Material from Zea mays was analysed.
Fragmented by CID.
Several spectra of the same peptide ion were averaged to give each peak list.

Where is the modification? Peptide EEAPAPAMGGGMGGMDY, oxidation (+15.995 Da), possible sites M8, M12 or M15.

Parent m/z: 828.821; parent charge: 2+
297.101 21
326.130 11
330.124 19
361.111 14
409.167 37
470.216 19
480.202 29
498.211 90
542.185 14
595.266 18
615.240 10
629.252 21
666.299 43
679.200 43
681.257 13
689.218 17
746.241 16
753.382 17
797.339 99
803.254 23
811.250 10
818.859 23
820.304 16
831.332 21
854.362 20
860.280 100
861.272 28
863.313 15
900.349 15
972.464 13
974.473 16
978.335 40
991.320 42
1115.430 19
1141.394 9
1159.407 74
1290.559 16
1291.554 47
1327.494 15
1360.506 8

The position is M12, as in EEAPAPAMGGGM(ox)GGMDY. M12 accounts for y5+ at 542.185 and b12+ at 1115.430, which M15 cannot do. The fragment evidence, b8+ at 797.339, y8+ at 803.254 and y9+ at 860.280, agrees with M12 but not with M8.

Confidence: very high, 99%
Interpreted peaks: [(297.101, "y2+"), (330.124, "b3+"), (361.111, "internal GGMD"), (409.167, "b4-H2O+"), (470.216, "a5+"), (480.202, "b5-H2O+"), (498.211, "b5+"), (542.185, "y5+"), (595.266, "b6+"), (666.299, "b7+"), (689.218, "y6+"), (746.241, "y7+"), (797.339, "b8+"), (803.254, "y8+"), (820.304, "precursor-NH3++"), (854.362, "b9+"), (860.280, "y9+"), (861.272, "y9+ isotope"), (991.320, "y10+"), (1115.430, "b12+"), (1141.394, "y12-H2O+"), (1159.407, "y12+"), (1327.494, "y14+"), (1360.506, "b15+")]